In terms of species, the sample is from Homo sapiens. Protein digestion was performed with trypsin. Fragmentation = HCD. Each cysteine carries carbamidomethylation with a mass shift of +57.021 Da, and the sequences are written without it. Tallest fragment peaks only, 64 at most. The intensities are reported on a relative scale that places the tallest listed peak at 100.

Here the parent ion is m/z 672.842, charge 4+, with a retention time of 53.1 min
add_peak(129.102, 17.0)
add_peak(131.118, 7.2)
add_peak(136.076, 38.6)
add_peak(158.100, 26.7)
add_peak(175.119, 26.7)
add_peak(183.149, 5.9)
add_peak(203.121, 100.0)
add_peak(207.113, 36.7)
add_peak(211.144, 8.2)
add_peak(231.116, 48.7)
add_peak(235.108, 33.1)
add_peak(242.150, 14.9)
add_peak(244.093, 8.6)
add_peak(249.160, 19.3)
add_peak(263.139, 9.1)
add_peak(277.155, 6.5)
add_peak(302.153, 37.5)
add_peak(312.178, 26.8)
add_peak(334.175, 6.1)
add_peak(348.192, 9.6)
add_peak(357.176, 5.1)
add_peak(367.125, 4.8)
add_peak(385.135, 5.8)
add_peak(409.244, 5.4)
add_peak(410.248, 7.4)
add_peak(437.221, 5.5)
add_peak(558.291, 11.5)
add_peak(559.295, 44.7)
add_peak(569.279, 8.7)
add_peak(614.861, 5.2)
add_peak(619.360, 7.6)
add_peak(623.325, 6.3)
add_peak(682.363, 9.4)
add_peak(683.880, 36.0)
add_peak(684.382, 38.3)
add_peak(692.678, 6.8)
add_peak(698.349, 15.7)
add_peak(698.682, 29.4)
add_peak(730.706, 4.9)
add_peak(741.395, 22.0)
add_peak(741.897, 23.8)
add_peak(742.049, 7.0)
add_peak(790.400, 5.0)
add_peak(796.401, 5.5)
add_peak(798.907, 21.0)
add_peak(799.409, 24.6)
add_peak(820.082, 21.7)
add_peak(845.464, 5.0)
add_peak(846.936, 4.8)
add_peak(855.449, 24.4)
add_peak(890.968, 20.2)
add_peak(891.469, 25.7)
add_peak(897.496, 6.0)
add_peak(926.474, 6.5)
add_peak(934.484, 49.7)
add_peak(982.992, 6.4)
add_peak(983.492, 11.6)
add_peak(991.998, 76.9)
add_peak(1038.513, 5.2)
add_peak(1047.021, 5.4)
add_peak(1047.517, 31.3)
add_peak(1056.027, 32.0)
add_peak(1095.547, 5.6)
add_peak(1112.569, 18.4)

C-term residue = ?
R, arginine.

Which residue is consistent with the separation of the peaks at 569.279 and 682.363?
Peak-to-peak difference 113.084; matches leucine or isoleucine (L/I), residue mass 113.084.

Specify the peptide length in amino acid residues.
It has 23 residues.

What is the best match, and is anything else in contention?
MVAYLQDSALDDERLASKLQEHR
Conf.: 99%

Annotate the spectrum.
a2 (203.121) | y17²⁺ (991.998) | y16²⁺ (934.484) | b2 (231.116) | Y immonium (136.076) | y11²⁺ isotope (684.382) | b3 (302.153) | int AY-CO (207.113) | y11²⁺ (683.880) | int AY (235.108) | y18²⁺ (1056.027) | y18-NH3²⁺ (1047.517) | y2 (312.178) | y1 (175.119) | y15²⁺ isotope (891.469) | y13²⁺ isotope (799.409) | y14²⁺ (855.449) | y12²⁺ isotope (741.897) | y12²⁺ (741.395) | y21³⁺ (820.082) | y13²⁺ (798.907) | y15²⁺ (890.968) | int YL-CO (249.160) | y19²⁺ (1112.569) | int LQ (242.150) | y17-NH3²⁺ (983.492) | int AYL (348.192) | y5 (682.363) | y4 (569.279) | int QD (244.093) | y10²⁺ (619.360) | y19³⁺ (742.049) | int YL (277.155) | y17-H2O²⁺ (982.992) | y16³⁺ (623.325) | int VAY (334.175) | y7 (897.496) | y20³⁺ (796.401) | y18-H2O²⁺ (1047.021) | int LQD (357.176) | y13-NH3²⁺ (790.400) | y14-NH3²⁺ (846.936)

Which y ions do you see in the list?
y1, y2, y4, y5, y7, y10, y11, y12, y13, y14, y15, y16, y17, y18, y19, y20 and y21.

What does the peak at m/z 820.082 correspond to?
The ion observed at m/z 820.082 is y21³⁺. It represents the last 21 residues (AYLQDSALDDERLASKLQEHR), charge 3+.

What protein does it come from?
GRB10-interacting GYF protein 2 (GIGYF2, Q6Y7W6), residues 498 to 520.